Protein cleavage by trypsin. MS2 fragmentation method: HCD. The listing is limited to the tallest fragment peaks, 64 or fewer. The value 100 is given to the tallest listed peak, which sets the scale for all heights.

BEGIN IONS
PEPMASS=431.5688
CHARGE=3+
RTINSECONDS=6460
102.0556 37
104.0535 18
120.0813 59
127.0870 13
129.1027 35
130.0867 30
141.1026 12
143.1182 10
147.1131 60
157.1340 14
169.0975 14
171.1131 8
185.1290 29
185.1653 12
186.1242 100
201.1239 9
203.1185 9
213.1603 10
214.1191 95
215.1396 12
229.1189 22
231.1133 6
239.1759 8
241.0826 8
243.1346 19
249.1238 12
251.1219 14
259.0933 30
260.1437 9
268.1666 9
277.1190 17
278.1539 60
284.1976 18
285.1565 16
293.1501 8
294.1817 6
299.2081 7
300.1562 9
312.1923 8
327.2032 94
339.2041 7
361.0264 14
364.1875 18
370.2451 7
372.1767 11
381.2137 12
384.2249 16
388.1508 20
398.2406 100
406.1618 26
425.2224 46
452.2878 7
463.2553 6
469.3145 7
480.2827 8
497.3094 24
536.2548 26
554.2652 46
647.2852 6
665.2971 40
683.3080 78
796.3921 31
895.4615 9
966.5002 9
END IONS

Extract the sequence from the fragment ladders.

The precursor is at m/z 431.5688, its charge is 3+, and its neutral mass is 1291.685 Da.

y ions in order from the C-terminus, measured from water plus a proton (19.018):
y1 147.1131: +128.0953 = K
y2 278.1539: +131.0408 = M
y3 425.2224: +147.0685 = F
y4 554.2652: +129.0428 = E
y5 683.3080: +129.0428 = E
y6 796.3921: +113.0841 = L/I
y7 895.4615: +99.0694 = V
y8 966.5002: +71.0387 = A
From the last y ion to the intact peptide (MH+): 326.19 = residues left unassigned

b-ion series, N-terminus onward, starting at 1.007 (a proton):
b2 214.1191: +213.1118 = perhaps G + R, or N + V (order unknown)
b3 327.2032: +113.0841 = L/I
b4 398.2406: +71.0374 = A
b5 497.3094: +99.0688 = V

That gives [213.1118]LAVLEEFMK; these steps do not settle the rest. Read L as L or I.

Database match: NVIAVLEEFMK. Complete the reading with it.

NV accounts for the 213.1118 gap (calc. 213.111).
Peptide mass: 1291.685 Da (calculated).

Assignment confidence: high
Annotation: E immonium (102.06), M immonium (104.05), F immonium (120.08), y1-H2O (129.10), y1-NH3 (130.09), int. AV-CO (143.12), y1 (147.11), int. IA-CO (157.13), int. AV (171.11), int. IA (185.13), int. VI-CO (185.17), a2 (186.12), int. VI (213.16), b2 (214.12), int. LE-CO (215.14), int. EE-H2O (241.08), int. LE (243.13), int. EF-CO (249.12), int. EE (259.09), y2-H2O (260.14), int. EF (277.12), y2 (278.15), int. VIA (284.20), a3 (299.21), b3 (327.20), a4 (370.25), int. LEE (372.18), b4-NH3 (381.21), int. EEF-H2O (388.15), b4 (398.24), int. EEF (406.16), y3 (425.22), a5 (469.31), b5-NH3 (480.28), b5 (497.31), y4-H2O (536.25), y4 (554.27), y5-H2O (665.30), y5 (683.31), y6 (796.39), y7 (895.46), y8 (966.50)